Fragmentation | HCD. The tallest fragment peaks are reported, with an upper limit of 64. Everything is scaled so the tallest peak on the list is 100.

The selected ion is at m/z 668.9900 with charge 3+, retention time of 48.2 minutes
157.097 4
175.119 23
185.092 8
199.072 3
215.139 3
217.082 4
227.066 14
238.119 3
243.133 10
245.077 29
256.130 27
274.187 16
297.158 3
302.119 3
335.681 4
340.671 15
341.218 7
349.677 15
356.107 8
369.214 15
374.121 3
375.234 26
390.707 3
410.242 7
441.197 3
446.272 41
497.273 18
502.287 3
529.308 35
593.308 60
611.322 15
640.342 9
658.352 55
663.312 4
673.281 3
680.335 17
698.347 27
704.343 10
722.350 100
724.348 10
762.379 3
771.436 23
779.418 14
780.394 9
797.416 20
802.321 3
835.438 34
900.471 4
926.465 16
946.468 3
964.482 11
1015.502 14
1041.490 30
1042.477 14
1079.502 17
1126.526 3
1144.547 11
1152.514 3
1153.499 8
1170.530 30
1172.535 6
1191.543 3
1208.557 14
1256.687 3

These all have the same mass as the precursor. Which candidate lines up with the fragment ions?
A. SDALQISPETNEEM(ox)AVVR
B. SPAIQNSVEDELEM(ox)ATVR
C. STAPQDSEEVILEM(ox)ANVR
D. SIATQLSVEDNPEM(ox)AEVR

Option B. Matched b and y ions by option: 2 for A, 20 for B, 2 for C and 2 for D.

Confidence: 0.99
Fragment ions: y1 (175.12) | y2 (274.19) | y3 (375.23) | y4 (446.27) | y5 (593.31) | y5^2 (297.16) | y6 (722.35) | y7 (835.44) | y8 (964.48) | y9 (1079.50) | y10 (1208.56) | b2 (185.09) | b3 (256.13) | b4 (369.21) | b5 (497.27) | b7 (698.35) | b8 (797.42) | b9 (926.47) | b10 (1041.49) | b11 (1170.53) | y5-64 (529.31) | y6-64 (658.35) | y6-18 (704.34) | y7-64 (771.44) | y8-18 (946.47) | y9-64 (1015.50) | y10-64 (1144.55) | b3-18 (238.12) | b7-18 (680.34) | b8-17 (780.39) | b11-18 (1152.51) | b11-17 (1153.50) | a2 (157.10) | a4 (341.22) | precursor-17^3 (663.31) | internal EL-28 (215.14) | internal ED-28 (217.08) | internal ED-18 (227.07) | internal EL (243.13) | internal ED (245.08) | internal EDE-18 (356.11) | internal EDE (374.12) | internal PAIQ (410.24)